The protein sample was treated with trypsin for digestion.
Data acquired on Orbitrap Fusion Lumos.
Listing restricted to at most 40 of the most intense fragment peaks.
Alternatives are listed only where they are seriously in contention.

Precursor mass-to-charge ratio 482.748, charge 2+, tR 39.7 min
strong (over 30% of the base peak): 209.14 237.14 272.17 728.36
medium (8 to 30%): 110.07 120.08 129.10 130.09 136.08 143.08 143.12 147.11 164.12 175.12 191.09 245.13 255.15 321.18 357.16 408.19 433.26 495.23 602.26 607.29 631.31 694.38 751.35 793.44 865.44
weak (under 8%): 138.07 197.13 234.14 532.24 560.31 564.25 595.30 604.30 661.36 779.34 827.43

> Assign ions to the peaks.
y(1)	147.11
y(2)	234.14
y(3)	321.18
y(5)	631.31
y(6)	728.36
y(7)	827.43
b(2)	237.14
y(1)-18	129.10
y(1)-17	130.09
a(2)	209.14
internal VP	197.13
internal PF	245.13
internal PFY	408.19
internal PFYS	495.23
immonium H	110.07
immonium F	120.08
immonium Y	136.08

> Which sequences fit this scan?
HVPFYSSK
Certainty: very strong
Close rivals: none close

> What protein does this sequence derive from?
Uncharacterized protein (g.13461, A0A1B6FSX0, Cuerna arida), residues 270 to 277.

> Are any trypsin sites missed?
Missed sites: 0.

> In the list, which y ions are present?
y1, y2, y3, y5, y6 and y7.

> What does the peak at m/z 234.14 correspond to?
The ion y(2) accounts for m/z 234.14: the last 2 residues (SK), charge 1+.